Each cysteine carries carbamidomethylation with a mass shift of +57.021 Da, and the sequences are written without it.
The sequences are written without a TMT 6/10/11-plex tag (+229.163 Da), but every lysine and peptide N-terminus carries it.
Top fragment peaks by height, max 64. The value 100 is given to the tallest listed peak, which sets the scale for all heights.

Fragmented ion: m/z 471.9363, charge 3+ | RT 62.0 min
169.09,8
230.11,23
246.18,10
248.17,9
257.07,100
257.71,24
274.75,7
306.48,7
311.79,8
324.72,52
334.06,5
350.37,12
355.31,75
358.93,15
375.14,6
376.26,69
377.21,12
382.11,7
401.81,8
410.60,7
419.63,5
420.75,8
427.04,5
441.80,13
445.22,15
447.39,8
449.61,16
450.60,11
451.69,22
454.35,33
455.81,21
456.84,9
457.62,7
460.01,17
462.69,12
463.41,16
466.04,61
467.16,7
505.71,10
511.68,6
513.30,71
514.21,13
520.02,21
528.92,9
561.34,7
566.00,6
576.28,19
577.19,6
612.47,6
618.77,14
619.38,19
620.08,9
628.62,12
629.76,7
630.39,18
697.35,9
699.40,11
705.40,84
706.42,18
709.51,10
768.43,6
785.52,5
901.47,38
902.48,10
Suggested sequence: NTMEPVHK (prob. 0.99)
Mods: only the fixed ones; Molecular formula: C56[13C]8H106N14[15N]2O17S; Calculated monoisotopic mass: 1412.7852 Da; Precursor error: +1.3 ppm; Matched intensity: 55%; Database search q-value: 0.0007; Order taken from the database: N1-T2
Matched peaks:
mz,ion
257.07,y2++
355.31,y4++
376.26,y1
377.21,y1 13C
401.81,b5++
419.63,y5++
445.22,b2
451.69,b6++
466.04,parent-H2O+++
513.30,y2
514.21,y2 13C
520.02,b7++
576.28,b3
577.19,b3 13C
612.47,y3
705.40,b4
706.42,b4 13C
709.51,y4
901.47,b6
902.48,b6 13C

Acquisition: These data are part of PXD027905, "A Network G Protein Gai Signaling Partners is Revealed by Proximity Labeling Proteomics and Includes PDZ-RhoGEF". Sample species: Homo sapiens. The protease used was trypsin. Fragmentation by CID; spectra measured on Orbitrap Fusion. Low-resolution MS/MS; allow 0.5 m/z on fragment masses.